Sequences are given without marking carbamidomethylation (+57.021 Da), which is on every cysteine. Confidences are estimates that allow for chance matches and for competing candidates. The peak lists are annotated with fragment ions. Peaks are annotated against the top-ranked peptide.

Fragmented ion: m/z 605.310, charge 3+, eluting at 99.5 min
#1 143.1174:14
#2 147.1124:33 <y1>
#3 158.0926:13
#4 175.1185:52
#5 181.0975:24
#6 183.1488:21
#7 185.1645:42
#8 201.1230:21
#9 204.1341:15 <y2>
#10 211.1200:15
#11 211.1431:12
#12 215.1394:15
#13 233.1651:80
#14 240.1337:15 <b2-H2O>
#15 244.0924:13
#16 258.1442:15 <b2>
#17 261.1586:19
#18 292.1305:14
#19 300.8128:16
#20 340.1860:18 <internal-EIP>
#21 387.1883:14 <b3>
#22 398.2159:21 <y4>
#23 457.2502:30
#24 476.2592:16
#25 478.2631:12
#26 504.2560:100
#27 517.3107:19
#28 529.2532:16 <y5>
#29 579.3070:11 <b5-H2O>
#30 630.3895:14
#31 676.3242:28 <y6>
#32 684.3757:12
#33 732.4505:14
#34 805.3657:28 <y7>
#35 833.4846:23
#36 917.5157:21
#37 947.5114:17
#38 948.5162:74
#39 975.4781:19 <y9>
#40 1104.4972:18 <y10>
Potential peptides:
1) EKEIPIEGLEFMGHGK, 99%
Formula: C81H128N20O25S
Bond coverage: 10 of 15
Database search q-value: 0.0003
Protein match: RCG21156 (Triap1, A6J1U8)
Protein positions: 54-69
Species: Rattus norvegicus
Measured neutral mass: 1812.908 Da

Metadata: The sample was obtained from Rattus norvegicus. The protein sample was treated with trypsin for digestion. MS/MS on Q Exactive, fragmentation by HCD.